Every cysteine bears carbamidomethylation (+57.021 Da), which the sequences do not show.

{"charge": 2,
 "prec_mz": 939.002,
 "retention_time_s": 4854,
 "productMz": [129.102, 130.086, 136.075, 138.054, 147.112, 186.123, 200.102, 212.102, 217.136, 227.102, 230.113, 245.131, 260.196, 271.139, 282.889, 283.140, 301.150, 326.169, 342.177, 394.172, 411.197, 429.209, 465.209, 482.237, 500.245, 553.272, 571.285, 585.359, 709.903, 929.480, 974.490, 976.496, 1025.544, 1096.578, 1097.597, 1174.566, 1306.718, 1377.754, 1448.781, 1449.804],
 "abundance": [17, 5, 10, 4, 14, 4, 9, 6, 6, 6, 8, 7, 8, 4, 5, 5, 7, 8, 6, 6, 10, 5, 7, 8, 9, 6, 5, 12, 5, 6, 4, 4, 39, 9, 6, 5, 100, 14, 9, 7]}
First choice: SAAQAAAPLAPAAAGAAAAAAGR
Reliability: highly likely
Modified residues: none | Formula: C79H133N27O26 | Monoisotopic mass: 1875.9915 Da | Intensity explained: 60% | Backbone bonds with an ion: 6 of 22 | Residues the ladder does not order: S1-A3, Q4-A5, P8-L9, P11-R23
Ion assignments: 1025.544: y(13); 1096.578: y(14); 1306.718: y(16); 1377.754: y(17); 1448.781: y(18); 230.113: b(3); 429.209: b(5); 500.245: b(6); 571.285: b(7); 212.102: b(3)-H2O; 411.197: b(5)-H2O; 482.237: b(6)-H2O; 553.272: b(7)-H2O; 200.102: int AQ; 271.139: int AAQ; 342.177: int AAQA

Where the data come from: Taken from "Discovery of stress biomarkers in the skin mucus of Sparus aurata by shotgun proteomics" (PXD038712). Sample origin: Sparus aurata. Sample details: material: skin mucus; treatment: hypoxia. Proteins were subjected to digestion with trypsin. Note that the instrument was Q Exactive.